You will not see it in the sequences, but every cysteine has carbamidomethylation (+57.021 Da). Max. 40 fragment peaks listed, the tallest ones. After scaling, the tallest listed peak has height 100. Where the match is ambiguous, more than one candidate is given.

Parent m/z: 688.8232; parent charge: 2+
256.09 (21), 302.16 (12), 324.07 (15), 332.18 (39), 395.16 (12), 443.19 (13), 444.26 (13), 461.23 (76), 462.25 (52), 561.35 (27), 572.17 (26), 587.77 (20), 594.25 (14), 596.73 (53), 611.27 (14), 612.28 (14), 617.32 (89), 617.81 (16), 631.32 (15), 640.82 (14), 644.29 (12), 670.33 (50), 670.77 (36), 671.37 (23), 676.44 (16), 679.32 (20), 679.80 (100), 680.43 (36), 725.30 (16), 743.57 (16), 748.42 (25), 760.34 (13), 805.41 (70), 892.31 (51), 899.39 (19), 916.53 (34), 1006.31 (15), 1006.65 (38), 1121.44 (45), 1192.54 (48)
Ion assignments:
679.80 → precursor-H2O++
617.32 → y7
461.23 → y5
805.41 → y9
596.73 → y13++
892.31 → y10
1192.54 → y13
1121.44 → y12
332.18 → y4
1006.65 → y11
916.53 → b10
561.35 → y12++
572.17 → b6
748.42 → y8
256.09 → b3
899.39 → b10-NH3
612.28 → b7-NH3
611.27 → b7-H2O
760.34 → b8
444.26 → y5-NH3
443.19 → y5-H2O
Putative peptide: ALADNSGMGVEAGGK - confident
Monoisotopic mass: 1375.6402 Da | Error: -6.0 ppm | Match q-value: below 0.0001 | Measured neutral mass: 1375.632 Da

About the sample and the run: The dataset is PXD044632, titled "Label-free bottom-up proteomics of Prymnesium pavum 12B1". Species: Prymnesium parvum. Recorded for this sample: strain: 12B1; material: lyophilized cell pellet; extract: tryptic peptides (urea/SDS lysate). Cleaved with trypsin. Mass spectrometer: Orbitrap Fusion. Fragmentation method: CID. The fragment scans are low resolution (about ±0.5 m/z).